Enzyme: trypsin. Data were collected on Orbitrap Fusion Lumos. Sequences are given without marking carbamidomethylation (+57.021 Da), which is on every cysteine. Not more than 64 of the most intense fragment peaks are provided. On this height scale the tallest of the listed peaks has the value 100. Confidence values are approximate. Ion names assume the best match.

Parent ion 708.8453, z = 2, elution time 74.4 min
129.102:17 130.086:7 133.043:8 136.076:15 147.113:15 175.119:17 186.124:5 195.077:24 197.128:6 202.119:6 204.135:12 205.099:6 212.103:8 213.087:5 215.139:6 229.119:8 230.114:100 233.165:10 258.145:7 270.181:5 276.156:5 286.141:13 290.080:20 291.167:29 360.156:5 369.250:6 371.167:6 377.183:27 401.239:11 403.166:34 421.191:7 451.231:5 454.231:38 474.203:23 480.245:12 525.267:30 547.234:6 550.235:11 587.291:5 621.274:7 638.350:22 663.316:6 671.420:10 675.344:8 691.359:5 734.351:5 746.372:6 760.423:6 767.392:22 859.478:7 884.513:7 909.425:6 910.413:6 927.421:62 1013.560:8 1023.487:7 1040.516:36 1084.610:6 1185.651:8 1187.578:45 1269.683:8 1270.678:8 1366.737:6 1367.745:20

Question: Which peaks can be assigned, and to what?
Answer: y(1)-H2O = 129.102, y(1)-NH3 = 130.086, Imm-C(cam) = 133.043, Imm-Y = 136.076, y(1) = 147.113, y(2)-H2O = 186.124, a(2) = 202.119, y(2) = 204.135, b(2)-H2O = 212.103, b(2)-NH3 = 213.087, b(2) = 230.114, CE internal = 290.080, y(3) = 291.167, b(3)-NH3 = 360.156, b(3) = 377.183, ICE internal = 403.166, FIC internal = 421.191, y(4) = 454.231, CELA internal = 474.203, y(5) = 525.267, FICE internal = 550.235, y(6) = 638.350, y(7) = 767.392, y(8) = 927.421, y(9)-NH3 = 1023.487, y(9) = 1040.516, y(10) = 1187.578

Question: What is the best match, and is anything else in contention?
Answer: {"TQFICELAYSGK": "99%"}